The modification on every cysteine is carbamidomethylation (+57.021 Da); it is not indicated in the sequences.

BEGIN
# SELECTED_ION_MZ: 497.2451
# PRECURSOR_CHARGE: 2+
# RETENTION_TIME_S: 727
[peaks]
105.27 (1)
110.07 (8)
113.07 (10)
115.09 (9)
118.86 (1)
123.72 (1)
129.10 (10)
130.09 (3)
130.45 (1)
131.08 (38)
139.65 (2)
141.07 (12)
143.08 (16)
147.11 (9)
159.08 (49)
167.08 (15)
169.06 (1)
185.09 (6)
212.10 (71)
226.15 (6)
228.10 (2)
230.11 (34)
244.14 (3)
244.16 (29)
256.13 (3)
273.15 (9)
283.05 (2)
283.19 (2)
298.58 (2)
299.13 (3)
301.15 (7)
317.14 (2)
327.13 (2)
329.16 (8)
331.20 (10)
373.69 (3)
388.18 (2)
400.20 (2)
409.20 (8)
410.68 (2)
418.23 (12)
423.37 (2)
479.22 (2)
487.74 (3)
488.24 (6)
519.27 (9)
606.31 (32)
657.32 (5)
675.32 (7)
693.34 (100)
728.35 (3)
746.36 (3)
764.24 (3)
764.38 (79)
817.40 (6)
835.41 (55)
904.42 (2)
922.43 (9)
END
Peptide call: ASAASSTSSPK (confidence 99%)
Elemental formula: C39H68N12O18
Calculated mass: 992.4775 Da
Precursor mass error: -1.8 ppm
Backbone bonds with an ion: 10 of 10
Organism: Homo sapiens
Measured neutral mass: 992.476 Da
Stretches of unproven order: none
Assigned peaks:
* 147.11 = y1
* 244.16 = y2
* 331.20 = y3
* 418.23 = y4
* 519.27 = y5
* 606.31 = y6
* 693.34 = y7
* 764.38 = y8
* 835.41 = y9
* 922.43 = y10
* 159.08 = b2
* 230.11 = b3
* 301.15 = b4
* 388.18 = b5
* 129.10 = y1-H2O
* 130.09 = y1-NH3
* 226.15 = y2-H2O
* 675.32 = y7-H2O
* 746.36 = y8-H2O
* 373.69 = y8-H2O²⁺
* 817.40 = y9-H2O
* 409.20 = y9-H2O²⁺
* 904.42 = y10-H2O
* 141.07 = b2-H2O
* 212.10 = b3-H2O
* 131.08 = a2
* 273.15 = a4
* 488.24 = precursor-H2O²⁺
* 115.09 = internal-AA-CO
* 143.08 = internal-AA
* 167.08 = internal-SP-H2O
* 185.09 = internal-SP
* 317.14 = internal-SAAS

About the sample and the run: Organism of origin: Homo sapiens. The sample: material: colorectal tissue, microdissected cells (FFPE); clinical group: normal mucosa. For these spectra the fragmentation method was HCD.